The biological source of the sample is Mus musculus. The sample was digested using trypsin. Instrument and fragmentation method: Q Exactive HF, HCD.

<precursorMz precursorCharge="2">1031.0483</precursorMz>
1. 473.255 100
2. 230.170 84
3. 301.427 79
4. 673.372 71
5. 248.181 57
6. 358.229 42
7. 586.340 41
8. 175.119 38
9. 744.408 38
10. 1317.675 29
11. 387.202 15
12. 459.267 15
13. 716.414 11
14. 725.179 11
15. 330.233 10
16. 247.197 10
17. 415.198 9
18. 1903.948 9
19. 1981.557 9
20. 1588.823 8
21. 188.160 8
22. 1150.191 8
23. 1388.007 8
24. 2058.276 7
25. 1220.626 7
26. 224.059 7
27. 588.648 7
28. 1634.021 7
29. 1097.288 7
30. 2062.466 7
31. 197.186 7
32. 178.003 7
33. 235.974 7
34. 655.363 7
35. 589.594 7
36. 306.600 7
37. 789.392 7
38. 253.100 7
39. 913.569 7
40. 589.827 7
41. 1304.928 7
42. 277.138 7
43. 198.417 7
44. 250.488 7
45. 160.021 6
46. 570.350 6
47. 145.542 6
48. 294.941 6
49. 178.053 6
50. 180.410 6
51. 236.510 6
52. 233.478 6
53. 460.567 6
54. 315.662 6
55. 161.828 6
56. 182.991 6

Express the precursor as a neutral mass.
Result 2060.082 Da; calc: (m/z − 1.00728) × 2.

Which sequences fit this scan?
[+229.1629]-QDLSAPPGYTLTENVAR [confident, 99%]

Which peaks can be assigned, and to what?
| m/z | ion |
|---|---|
| 175.119 | y1 |
| 230.170 | cleaved tag |
| 330.233 | a1 |
| 358.229 | b1 |
| 415.198 | int. PPGY |
| 459.267 | y4 |
| 473.255 | b2 |
| 586.340 | b3 |
| 655.363 | b4-H2O |
| 673.372 | b4 |
| 716.414 | a5 |
| 744.408 | b5 |
| 1220.626 | y11 |
| 1317.675 | y12 |
| 1588.823 | y15 |

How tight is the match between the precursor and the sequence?
Theoretical m/z = 1031.0443, thus error = +3.8 ppm.

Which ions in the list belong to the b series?
b1, b2, b3, b4 and b5.

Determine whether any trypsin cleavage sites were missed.
No, none.

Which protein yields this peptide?
Microtubule cross-linking factor 1 (Mtcl1, Q3UHU5), residues 1822 to 1838.